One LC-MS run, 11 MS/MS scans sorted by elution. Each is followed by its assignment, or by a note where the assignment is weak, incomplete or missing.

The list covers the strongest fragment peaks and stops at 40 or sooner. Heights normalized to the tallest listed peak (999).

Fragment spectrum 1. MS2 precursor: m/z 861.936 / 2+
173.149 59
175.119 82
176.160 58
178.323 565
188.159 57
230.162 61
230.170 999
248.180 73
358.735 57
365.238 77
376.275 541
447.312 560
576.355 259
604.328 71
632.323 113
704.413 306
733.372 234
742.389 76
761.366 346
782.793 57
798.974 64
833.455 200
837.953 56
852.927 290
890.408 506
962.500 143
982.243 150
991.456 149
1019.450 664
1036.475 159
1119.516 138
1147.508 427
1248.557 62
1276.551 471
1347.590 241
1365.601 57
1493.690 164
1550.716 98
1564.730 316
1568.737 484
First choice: (+229.16)-E(-18.01)QYEEEQEAK(+229.16)
Posterior probability: 75%
Not ruled out: (+229.16)-EQYE(-18.01)EEQEAK(+229.16) (prob. 10%)
The site of the modification is ambiguous.
Measured neutral mass: 1721.857 Da
Matched peaks for the leading candidate: whole tag = 230.170 | y1+ = 376.275 | y2+ = 447.312 | y3+ = 576.355 | a3+ = 604.328 | b3+ = 632.323 | y4+ = 704.413 | a4+ = 733.372 | b4+ = 761.366 | y5+ = 833.455 | p-H2O++ = 852.927 | b5+ = 890.408 | y6+ = 962.500 | a6+ = 991.456 | b6+ = 1019.450 | a7+ = 1119.516 | b7+ = 1147.508 | a8+ = 1248.557 | b8+ = 1276.551 | b9+ = 1347.590

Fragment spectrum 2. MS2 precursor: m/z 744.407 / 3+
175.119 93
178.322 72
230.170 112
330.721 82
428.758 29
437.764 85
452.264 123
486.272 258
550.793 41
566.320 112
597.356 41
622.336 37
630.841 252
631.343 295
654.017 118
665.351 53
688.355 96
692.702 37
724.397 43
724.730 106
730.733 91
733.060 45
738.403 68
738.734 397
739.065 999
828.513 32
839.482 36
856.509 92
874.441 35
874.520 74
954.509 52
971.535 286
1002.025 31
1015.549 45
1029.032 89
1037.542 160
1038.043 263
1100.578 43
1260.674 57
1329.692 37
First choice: (+229.16)-VRELEN(+0.98)EVENEQK(+229.16)R
Posterior probability: 90%
PTMs: a TMT 6/10/11-plex tag on the N-terminus, deamidation on N6 and a TMT 6/10/11-plex tag on K13 | Backbone bonds with an ion: 6 of 13 | Measured neutral mass: 2230.199 Da
Matched peaks: y1+ = 175.119 | whole tag = 230.170 | y3++ = 330.721 | b5++ = 428.758 | y5++ = 452.264 | b6++ = 486.272 | b7++ = 550.793 | y7++ = 566.320 | b3-NH3+ = 597.356 | y8++ = 630.841 | y8++ M+1 = 631.343 | y9++ = 688.355 | p-H2O+++ = 738.403 | p-NH3+++ = 738.734 | p-NH3+++ M+1 = 739.065 | a5+ = 828.513 | b5-NH3+ = 839.482 | b5+ = 856.509 | b6-NH3+ = 954.509 | b6+ = 971.535 | b7+ = 1100.578 | y8+ = 1260.674

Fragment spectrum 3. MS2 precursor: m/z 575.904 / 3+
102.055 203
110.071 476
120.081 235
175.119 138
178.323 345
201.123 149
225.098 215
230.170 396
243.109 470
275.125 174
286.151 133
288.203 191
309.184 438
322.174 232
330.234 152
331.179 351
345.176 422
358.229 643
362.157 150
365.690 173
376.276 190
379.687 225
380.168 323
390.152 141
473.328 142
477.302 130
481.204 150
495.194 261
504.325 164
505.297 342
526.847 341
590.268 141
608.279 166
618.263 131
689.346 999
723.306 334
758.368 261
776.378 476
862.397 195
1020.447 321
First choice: (+229.16)-GAFS(+79.97)DSEDIDHHS
Posterior probability: 95%
PTMs: a TMT 6/10/11-plex tag on the N-terminus and phosphorylation on S4 | Backbone bonds with an ion: 7 of 12 | Measured neutral mass: 1724.690 Da
Matched peaks: imm E = 102.055 | imm H = 110.071 | imm F = 120.081 | y2-H2O+ = 225.098 | whole tag = 230.170 | y2+ = 243.109 | HH internal = 275.125 | a2+ = 330.234 | b2+ = 358.229 | y6++ = 362.157 | y3+ = 380.168 | DHH internal = 390.152 | a3+ = 477.302 | DIDH internal = 481.204 | y4+ = 495.194 | b3+ = 505.297 | y5-H2O+ = 590.268 | y5+ = 608.279 | b5-H3PO4+ = 689.346 | y6+ = 723.306 | b6-H3PO4+ = 776.378 | b8-H3PO4+ = 1020.447

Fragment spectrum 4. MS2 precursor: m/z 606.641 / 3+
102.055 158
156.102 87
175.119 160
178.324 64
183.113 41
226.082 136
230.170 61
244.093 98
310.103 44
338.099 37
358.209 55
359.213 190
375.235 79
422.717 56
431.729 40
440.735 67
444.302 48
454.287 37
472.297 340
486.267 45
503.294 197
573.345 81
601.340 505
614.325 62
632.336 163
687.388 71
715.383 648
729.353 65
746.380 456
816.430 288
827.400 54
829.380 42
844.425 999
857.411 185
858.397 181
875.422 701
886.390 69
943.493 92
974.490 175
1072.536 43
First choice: (+229.16)-ELENEVENEQK(+72.02)R
Posterior probability: 75%
Measured neutral mass: 1816.901 Da
Matched peaks: imm E = 102.055 | y1+ = 175.119 | EN-H2O internal = 226.082 | whole tag = 230.170 | EN internal = 244.093 | y2-NH3+ = 358.209 | b1+ = 359.213 | y2+ = 375.235 | a2+ = 444.302 | b2-H2O+ = 454.287 | b2+ = 472.297 | y3-NH3+ = 486.267 | y3+ = 503.294 | a3+ = 573.345 | b3+ = 601.340 | y4-H2O+ = 614.325 | y4+ = 632.336 | a4+ = 687.388 | b4+ = 715.383 | y5-NH3+ = 729.353 | y5+ = 746.380 | a5+ = 816.430 | b5-NH3+ = 827.400 | b5+ = 844.425 | y6-H2O+ = 857.411 | y6-NH3+ = 858.397 | y6+ = 875.422 | b6+ = 943.493 | y7+ = 974.490 | b7+ = 1072.536

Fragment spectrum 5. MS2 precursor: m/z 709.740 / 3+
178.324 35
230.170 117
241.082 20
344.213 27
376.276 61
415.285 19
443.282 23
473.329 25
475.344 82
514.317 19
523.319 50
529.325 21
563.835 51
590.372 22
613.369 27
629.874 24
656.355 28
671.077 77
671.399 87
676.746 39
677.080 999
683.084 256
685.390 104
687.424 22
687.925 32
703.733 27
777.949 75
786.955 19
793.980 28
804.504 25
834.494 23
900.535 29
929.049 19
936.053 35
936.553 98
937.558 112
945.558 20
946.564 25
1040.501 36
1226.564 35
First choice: (+229.16)-NVAGEK(+229.16)SVT(+79.97)IN(+0.98)VK(+229.16)
Posterior probability: 65%
Measured neutral mass: 2126.198 Da
Matched peaks: whole tag = 230.170 | b1+ = 344.213 | y1+ = 376.276 | a2+ = 415.285 | b2+ = 443.282 | y2+ = 475.344 | b3+ = 514.317 | b6++ = 529.325 | b7-H2O++ = 563.835 | y3+ = 590.372 | b8-H2O++ = 613.369 | p-H3PO4+++ = 677.080 | p-H2O+++ = 703.733 | b11-H3PO4++ = 777.949 | y11-H3PO4++ = 793.980

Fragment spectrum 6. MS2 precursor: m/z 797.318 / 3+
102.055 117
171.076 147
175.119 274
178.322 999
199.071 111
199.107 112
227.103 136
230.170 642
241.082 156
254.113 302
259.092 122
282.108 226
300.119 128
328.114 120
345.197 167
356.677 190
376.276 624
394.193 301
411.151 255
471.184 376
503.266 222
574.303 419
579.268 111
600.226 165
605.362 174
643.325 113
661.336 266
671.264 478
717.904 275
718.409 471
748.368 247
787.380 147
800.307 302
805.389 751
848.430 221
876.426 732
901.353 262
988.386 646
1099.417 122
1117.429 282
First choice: (+229.16)-N(+0.98)TGASSGAT(+79.97)SEESTEAEFC(+45.99)R
Posterior probability: 90%
PTMs: a TMT 6/10/11-plex tag on the N-terminus, deamidation on N1, phosphorylation on T9 and methylthio (MMTS) blocking on C19 | Backbone bonds with an ion: 15 of 19 | Measured neutral mass: 2388.932 Da
Matched peaks: imm E = 102.055 | y1+ = 175.119 | whole tag = 230.170 | EE-H2O internal = 241.082 | EE internal = 259.092 | b1+ = 345.197 | y3+ = 471.184 | b3+ = 503.266 | b4+ = 574.303 | y4+ = 600.226 | b5-H2O+ = 643.325 | b5+ = 661.336 | y5+ = 671.264 | b6+ = 748.368 | b7-H2O+ = 787.380 | y6+ = 800.307 | b7+ = 805.389 | a8+ = 848.430 | b8+ = 876.426 | y7+ = 901.353 | y8+ = 988.386 | y9-H2O+ = 1099.417 | y9+ = 1117.429

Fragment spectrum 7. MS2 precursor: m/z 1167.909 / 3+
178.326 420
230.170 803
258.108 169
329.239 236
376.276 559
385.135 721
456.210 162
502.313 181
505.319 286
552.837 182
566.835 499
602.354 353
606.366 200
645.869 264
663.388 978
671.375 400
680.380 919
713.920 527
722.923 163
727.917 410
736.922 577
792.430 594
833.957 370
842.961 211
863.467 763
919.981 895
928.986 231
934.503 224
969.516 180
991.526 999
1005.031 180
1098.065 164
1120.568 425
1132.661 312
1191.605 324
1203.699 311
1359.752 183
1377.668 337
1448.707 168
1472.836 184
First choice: (+229.16)-VTK(+229.16)SEEASS(+79.97)LPN(+0.98)GDVAGEAEGAAEGTEK(+229.16)
Posterior probability: 90%
PTMs: a TMT 6/10/11-plex tag on the N-terminus, a TMT 6/10/11-plex tag on K3, phosphorylation on S9, deamidation on N12 and a TMT 6/10/11-plex tag on K28 | Backbone bonds with an ion: 17 of 27 | Measured neutral mass: 3500.705 Da
Matched peaks: whole tag = 230.170 | AGE internal = 258.108 | b1+ = 329.239 | y1+ = 376.276 | PN(+0.98)GD internal = 385.135 | b5++ = 502.313 | y2+ = 505.319 | b6++ = 566.835 | b7++ = 602.354 | y3+ = 606.366 | b8++ = 645.869 | y4+ = 663.388 | b9-H3PO4++ = 680.380 | b10-H3PO4++ = 736.922 | y5+ = 792.430 | b12-H3PO4++ = 842.961 | y6+ = 863.467 | b14-H3PO4++ = 928.986 | y7+ = 934.503 | y8+ = 991.526 | y9+ = 1120.568 | b6+ = 1132.661 | y10+ = 1191.605 | b7+ = 1203.699 | b9-H3PO4+ = 1359.752 | y12+ = 1377.668 | y13+ = 1448.707 | b10-H3PO4+ = 1472.836

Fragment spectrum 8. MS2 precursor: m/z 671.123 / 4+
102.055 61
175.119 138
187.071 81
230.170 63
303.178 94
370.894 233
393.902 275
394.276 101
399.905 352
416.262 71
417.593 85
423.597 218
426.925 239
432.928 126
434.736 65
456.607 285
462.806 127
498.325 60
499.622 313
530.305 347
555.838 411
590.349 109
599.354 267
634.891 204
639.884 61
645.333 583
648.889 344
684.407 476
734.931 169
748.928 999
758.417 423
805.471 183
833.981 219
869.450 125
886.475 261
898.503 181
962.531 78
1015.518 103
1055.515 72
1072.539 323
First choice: (+229.16)-K(+72.02)K(+229.16)HADSVAELGEQIDNLQR
Posterior probability: 75%
Measured neutral mass: 2680.463 Da
Matched peaks: imm E = 102.055 | y1+ = 175.119 | AD internal = 187.071 | whole tag = 230.170 | y2+ = 303.178 | b5+++ = 370.894 | b2++ = 394.276 | b6+++ = 399.905 | y3+ = 416.262 | b7+++ = 432.928 | y7-H2O++ = 434.736 | b8+++ = 456.607 | b3++ = 462.806 | b4++ = 498.325 | b9+++ = 499.622 | y4+ = 530.305 | b5++ = 555.838 | b6-H2O++ = 590.349 | b6++ = 599.354 | b7-H2O++ = 639.884 | y5+ = 645.333 | b7++ = 648.889 | b8++ = 684.407 | b9++ = 748.928 | y6+ = 758.417 | b10++ = 805.471 | b11++ = 833.981 | y7-NH3+ = 869.450 | y7+ = 886.475 | b12++ = 898.503 | b13++ = 962.531 | y8+ = 1015.518 | y9-NH3+ = 1055.515 | y9+ = 1072.539

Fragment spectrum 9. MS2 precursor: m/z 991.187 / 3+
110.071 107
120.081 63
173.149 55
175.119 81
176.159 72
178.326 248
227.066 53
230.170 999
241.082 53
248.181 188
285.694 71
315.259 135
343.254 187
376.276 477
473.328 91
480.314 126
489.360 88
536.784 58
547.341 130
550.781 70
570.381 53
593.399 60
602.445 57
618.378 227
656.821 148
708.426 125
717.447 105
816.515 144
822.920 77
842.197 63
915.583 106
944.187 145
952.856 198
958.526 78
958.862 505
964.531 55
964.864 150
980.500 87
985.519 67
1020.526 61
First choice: (+229.16)-IHLDC(+45.99)SGK(+229.16)TS(+79.97)DNSIVVVAGNK(+229.16) with an M+1 precursor
Posterior probability: 30%
Not ruled out: (+229.16)-IHLDC(+45.99)SGK(+229.16)TSDNS(+79.97)IVVVAGNK(+229.16) with an M+1 precursor (prob. 25%); (+229.16)-IHLDC(+45.99)S(+79.97)GK(+229.16)TSDNSIVVVAGNK(+229.16) with an M+1 precursor (prob. 25%); (+229.16)-IHLDC(+45.99)SGK(+229.16)T(+79.97)SDNSIVVVAGNK(+229.16) with an M+1 precursor (prob. 15%)
The site of the modification is ambiguous.
Measured neutral mass: 2970.539 Da (M+1 peak)
Matched peaks for the leading candidate: imm H = 110.071 | whole tag = 230.170 | a1+ = 315.259 | b1+ = 343.254 | y1+ = 376.276 | b2+ = 480.314 | y3+ = 547.341 | b3+ = 593.399 | y4+ = 618.378 | b4+ = 708.426 | y5+ = 717.447 | y6+ = 816.515 | y7+ = 915.583

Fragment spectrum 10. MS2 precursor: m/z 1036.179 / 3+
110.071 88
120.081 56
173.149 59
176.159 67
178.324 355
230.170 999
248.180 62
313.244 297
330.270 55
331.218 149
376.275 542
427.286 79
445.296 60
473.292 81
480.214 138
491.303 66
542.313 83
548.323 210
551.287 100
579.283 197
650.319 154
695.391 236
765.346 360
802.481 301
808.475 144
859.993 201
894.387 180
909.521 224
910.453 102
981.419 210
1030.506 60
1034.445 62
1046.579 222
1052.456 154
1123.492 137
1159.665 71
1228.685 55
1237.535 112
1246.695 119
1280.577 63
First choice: (+229.16)-TC(+45.99)VADESAANC(+45.99)DK(+229.16)SLHTLFGDK(+229.16) with an M+2 precursor
Posterior probability: 99%
PTMs: a TMT 6/10/11-plex tag on the N-terminus, methylthio (MMTS) blocking on C2, methylthio (MMTS) blocking on C11, a TMT 6/10/11-plex tag on K13 and a TMT 6/10/11-plex tag on K22 | Backbone bonds with an ion: 21 of 21 | Measured neutral mass: 3105.515 Da (M+2 peak)
Matched peaks: imm H = 110.071 | imm F = 120.081 | whole tag = 230.170 | b1+ = 331.218 | y1+ = 376.275 | K(+229.16)S-H2O internal = 427.286 | K(+229.16)S internal = 445.296 | y2-H2O+ = 473.292 | b2+ = 480.214 | y2+ = 491.303 | y3+ = 548.323 | a3+ = 551.287 | b3+ = 579.283 | b4+ = 650.319 | y4+ = 695.391 | b5+ = 765.346 | y10++ = 802.481 | y5+ = 808.475 | y11++ = 859.993 | b6+ = 894.387 | y6+ = 909.521 | b7+ = 981.419 | b8-H2O+ = 1034.445 | y7+ = 1046.579 | b8+ = 1052.456 | b9+ = 1123.492 | y8+ = 1159.665 | y9-H2O+ = 1228.685 | b10+ = 1237.535 | y9+ = 1246.695

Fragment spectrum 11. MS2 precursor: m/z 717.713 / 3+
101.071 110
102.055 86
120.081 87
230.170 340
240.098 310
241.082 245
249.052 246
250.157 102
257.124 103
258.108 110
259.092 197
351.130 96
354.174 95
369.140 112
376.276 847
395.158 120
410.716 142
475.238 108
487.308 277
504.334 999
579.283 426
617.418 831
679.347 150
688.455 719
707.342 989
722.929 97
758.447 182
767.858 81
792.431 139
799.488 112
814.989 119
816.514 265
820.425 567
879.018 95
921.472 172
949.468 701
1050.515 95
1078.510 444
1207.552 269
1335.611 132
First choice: (+229.16)-C(+45.99)K(+72.02)QLEEEQQALQK(+229.16)
Posterior probability: 75%
Measured neutral mass: 2150.117 Da
Matched peaks: imm Q = 101.071 | imm E = 102.055 | whole tag = 230.170 | EQ-H2O internal = 240.098 | EE-H2O internal = 241.082 | QQ internal = 257.124 | EQ internal = 258.108 | EE internal = 259.092 | b3++ = 354.174 | y1+ = 376.276 | b4++ = 410.716 | b5++ = 475.238 | y2-NH3+ = 487.308 | y2+ = 504.334 | b2+ = 579.283 | y3+ = 617.418 | a3+ = 679.347 | y4+ = 688.455 | b3+ = 707.342 | b10++ = 767.858 | a4+ = 792.431 | y5-NH3+ = 799.488 | y5+ = 816.514 | b4+ = 820.425 | a5+ = 921.472 | b5+ = 949.468 | a6+ = 1050.515 | b6+ = 1078.510 | b7+ = 1207.552 | b8+ = 1335.611

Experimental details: Sample from Mus musculus. Tissue proteins extracted, trypsin digested, TMT 10-plex labeled and pooled; acetyl-lysine immunoaffinity enrichment, then TiO2 phosphopeptide enrichment of flow-through; 2D nanoLC-MS/MS on Dionex UltiMate 3000 with Orbitrap Fusion Lumos, MS2 quantification. Conditions of this sample: strain: C57BL/6J; material: quadriceps muscle; extract: TiO2 phosphopeptide enrichment (acetyl-lysine flow-through); sex: male; mixed groups: young, aged, aged + Corylin, pooled reference. Proteolysis: trypsin. The instrument was Orbitrap Fusion Lumos.